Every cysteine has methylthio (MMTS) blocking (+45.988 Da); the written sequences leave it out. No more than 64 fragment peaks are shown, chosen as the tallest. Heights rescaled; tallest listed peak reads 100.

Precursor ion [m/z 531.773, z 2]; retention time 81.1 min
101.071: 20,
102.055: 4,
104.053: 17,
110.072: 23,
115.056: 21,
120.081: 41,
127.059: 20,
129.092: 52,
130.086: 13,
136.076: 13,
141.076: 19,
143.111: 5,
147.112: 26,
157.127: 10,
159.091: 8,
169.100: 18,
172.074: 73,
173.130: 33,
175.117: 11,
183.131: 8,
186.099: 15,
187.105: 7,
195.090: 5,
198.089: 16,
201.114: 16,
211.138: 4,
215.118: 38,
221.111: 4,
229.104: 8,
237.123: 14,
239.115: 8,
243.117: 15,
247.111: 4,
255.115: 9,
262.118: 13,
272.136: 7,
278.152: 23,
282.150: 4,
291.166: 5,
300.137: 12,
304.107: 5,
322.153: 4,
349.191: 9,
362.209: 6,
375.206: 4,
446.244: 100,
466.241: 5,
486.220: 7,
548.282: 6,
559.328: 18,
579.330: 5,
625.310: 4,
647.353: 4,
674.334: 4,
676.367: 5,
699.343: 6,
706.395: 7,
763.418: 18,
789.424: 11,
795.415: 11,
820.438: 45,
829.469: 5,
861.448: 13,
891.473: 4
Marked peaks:
y1: 147.112
y2: 278.152
y3: 349.191
y4: 446.244
y5: 559.328
y6: 706.395
y7: 763.418
y8: 820.438
y9: 891.473
b3: 172.074
y1-NH3: 130.086
y10-NH3++: 466.241
int GGF: 262.118
int PAM: 300.137
int GGFL: 375.206
immonium M: 104.053
immonium F: 120.081
Match: GGGAGGFLPAMK 99%
PTMs: none | Molecular formula: C47H75N13O13S | Share of listed intensity explained: 44% | Cleavages seen: 9 of 11 | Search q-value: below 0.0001 | Source protein: RNA-splicing ligase RtcB homolog (RTCB, F1NYI3) | Protein's organism: Gallus gallus | Order not fixed by the main ion series: none

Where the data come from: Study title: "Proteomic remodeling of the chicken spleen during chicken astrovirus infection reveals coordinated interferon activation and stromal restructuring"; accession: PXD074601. Source species: Gallus gallus. The digesting enzyme was trypsin. The instrument in this experiment was Q Exactive.